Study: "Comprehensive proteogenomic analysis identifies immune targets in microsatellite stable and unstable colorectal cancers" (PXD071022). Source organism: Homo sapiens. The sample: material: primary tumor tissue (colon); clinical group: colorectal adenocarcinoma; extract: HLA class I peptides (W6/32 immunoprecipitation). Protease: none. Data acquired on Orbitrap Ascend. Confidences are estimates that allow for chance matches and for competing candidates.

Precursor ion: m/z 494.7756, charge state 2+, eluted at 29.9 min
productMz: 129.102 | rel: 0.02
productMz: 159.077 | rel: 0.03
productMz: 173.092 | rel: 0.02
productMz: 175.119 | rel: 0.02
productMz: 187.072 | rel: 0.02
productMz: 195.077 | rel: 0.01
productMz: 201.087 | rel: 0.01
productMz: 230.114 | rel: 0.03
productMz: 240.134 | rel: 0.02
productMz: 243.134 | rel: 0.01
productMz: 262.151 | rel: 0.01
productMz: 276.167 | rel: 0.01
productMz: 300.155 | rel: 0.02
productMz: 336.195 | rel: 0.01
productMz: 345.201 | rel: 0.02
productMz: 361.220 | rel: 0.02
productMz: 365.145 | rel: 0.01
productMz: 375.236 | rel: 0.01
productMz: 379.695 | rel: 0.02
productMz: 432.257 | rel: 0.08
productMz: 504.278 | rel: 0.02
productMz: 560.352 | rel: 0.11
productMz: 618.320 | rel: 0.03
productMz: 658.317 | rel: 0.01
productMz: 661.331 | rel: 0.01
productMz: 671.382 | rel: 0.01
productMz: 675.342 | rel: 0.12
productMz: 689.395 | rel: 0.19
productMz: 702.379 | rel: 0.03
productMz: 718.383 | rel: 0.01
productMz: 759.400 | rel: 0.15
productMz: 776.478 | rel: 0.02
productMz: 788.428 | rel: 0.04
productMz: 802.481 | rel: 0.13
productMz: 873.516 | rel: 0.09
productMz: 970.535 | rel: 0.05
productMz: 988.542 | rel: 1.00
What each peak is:
988.542 → parent
689.395 → y6
802.481 → y7
560.352 → y5
873.516 → y8
432.257 → y4
159.077 → a2
300.155 → b3
361.220 → y3
175.119 → y1
345.201 → y6++
187.072 → b2
336.195 → y6-H2O++
671.382 → y6-H2O
262.151 → y2
Assignment: DAIEKAVSR
Match confidence: firm
Share of listed intensity explained: 73%
Bond coverage: 8 of 8
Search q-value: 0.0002
Protein: F-box only protein 11 (FBXO11, Q86XK2)